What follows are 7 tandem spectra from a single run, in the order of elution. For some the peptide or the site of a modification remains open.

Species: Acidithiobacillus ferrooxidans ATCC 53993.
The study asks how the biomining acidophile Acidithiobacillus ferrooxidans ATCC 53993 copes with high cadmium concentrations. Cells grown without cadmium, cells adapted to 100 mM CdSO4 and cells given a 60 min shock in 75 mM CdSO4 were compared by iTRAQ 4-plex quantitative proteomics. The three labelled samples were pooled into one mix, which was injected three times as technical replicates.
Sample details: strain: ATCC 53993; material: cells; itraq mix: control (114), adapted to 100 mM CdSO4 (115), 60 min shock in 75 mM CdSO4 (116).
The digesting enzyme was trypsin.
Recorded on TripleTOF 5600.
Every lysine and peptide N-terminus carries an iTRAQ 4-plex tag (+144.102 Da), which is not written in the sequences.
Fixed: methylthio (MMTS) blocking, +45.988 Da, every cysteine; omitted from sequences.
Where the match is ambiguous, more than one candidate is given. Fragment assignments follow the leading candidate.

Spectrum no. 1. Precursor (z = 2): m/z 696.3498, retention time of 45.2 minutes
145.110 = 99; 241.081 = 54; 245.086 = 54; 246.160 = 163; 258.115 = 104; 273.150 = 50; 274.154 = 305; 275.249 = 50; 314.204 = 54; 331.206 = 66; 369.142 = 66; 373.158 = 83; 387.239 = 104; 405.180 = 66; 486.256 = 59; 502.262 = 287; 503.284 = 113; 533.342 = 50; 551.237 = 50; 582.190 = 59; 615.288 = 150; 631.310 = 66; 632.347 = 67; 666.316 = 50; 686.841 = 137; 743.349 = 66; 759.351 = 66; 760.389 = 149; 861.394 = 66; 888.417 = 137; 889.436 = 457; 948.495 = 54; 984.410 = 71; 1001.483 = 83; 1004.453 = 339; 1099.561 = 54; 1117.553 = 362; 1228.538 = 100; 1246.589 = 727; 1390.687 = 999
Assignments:
whole tag: 145.110
a1: 246.160
b1: 274.154
b2: 387.239
b3: 502.262
y4: 503.284
b4: 631.310
y5: 632.347
p-H2O^2: 686.841
b5: 759.351
y6: 760.389
b6: 888.417
y7: 889.436
b7: 1001.483
y8: 1004.453
y9: 1117.553
p: 1390.687
Peptide: EIDEQELQSR selected as M+1 (highly likely)

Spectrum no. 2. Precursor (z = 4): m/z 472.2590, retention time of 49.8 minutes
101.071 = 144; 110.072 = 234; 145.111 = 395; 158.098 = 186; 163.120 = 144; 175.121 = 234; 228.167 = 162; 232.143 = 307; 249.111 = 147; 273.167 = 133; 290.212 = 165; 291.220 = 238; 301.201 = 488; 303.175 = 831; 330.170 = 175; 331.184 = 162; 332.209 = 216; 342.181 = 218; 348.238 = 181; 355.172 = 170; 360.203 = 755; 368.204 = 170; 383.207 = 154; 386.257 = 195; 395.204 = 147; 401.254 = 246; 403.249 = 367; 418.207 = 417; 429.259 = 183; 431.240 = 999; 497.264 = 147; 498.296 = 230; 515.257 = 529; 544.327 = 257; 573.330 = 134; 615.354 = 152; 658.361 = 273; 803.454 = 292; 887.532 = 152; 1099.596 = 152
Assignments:
imm. Q: 101.071
whole tag: 145.111
y1: 175.121
y2: 303.175
y7^2: 429.259
y4: 544.327
Peptide: MSAQPIQEILSQLQR (about even)

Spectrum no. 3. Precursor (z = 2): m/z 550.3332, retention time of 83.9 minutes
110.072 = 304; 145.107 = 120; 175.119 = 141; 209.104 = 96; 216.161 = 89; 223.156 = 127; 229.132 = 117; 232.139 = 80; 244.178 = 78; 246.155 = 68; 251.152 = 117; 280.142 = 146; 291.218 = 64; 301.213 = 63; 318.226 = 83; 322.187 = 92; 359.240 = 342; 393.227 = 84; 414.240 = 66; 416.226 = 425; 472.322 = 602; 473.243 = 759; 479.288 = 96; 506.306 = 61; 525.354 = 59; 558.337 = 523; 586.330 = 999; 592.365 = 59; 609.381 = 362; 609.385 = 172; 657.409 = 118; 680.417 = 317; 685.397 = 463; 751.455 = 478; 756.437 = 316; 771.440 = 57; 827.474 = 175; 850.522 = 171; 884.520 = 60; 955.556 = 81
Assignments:
y1: 175.119
y2-NH3: 229.132
b1: 246.155
b2: 359.240
Peptide: TIEPRLAR (less likely)

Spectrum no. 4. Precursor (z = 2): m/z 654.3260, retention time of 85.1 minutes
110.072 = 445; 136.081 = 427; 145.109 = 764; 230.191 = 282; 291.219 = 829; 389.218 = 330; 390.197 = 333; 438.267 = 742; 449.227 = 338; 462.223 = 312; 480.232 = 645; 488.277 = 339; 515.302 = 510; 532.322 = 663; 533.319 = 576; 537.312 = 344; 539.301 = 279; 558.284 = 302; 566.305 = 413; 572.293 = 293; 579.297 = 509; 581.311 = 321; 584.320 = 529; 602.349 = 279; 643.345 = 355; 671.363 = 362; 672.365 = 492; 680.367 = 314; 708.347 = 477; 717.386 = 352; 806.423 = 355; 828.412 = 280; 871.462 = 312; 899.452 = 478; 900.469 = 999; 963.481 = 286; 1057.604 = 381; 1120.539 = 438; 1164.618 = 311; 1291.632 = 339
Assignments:
whole tag: 145.109
y4: 579.297
Peptide: NARDQFEQR (about even)

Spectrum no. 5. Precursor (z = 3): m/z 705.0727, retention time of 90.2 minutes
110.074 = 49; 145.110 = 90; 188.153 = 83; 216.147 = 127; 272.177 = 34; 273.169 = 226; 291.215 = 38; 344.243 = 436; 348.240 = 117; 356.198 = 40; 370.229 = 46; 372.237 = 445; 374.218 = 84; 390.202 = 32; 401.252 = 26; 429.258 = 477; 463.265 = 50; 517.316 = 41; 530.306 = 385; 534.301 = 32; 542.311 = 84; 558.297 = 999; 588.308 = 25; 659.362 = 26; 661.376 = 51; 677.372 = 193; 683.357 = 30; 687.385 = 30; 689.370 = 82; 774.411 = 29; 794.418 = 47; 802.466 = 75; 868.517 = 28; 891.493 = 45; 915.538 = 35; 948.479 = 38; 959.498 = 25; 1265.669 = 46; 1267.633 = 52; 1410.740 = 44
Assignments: no ion series assigned
Peptide: unassigned

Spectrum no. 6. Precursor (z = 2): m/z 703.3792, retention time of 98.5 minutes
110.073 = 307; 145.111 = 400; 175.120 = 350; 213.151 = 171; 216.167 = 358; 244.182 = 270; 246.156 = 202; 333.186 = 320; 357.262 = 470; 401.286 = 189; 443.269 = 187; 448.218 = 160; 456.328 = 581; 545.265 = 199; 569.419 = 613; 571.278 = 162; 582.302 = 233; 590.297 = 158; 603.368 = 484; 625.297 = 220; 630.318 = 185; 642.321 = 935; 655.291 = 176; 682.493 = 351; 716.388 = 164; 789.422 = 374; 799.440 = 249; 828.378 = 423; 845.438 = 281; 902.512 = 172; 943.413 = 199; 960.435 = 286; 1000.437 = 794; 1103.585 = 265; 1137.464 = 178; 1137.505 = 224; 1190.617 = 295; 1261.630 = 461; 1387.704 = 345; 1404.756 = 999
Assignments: no ion series assigned
Peptide: no confident match

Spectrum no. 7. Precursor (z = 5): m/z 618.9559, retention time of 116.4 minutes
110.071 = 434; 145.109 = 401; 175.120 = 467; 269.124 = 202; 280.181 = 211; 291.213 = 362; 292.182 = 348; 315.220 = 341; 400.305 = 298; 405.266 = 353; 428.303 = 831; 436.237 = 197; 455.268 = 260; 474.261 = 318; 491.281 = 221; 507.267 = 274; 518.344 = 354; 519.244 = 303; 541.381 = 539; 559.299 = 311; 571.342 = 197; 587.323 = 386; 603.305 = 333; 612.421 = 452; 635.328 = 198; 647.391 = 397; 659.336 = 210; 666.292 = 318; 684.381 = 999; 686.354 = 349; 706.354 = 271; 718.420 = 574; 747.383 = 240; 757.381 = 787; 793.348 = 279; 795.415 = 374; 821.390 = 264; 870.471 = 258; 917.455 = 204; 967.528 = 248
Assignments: no ion series assigned
Peptide: no peptide assigned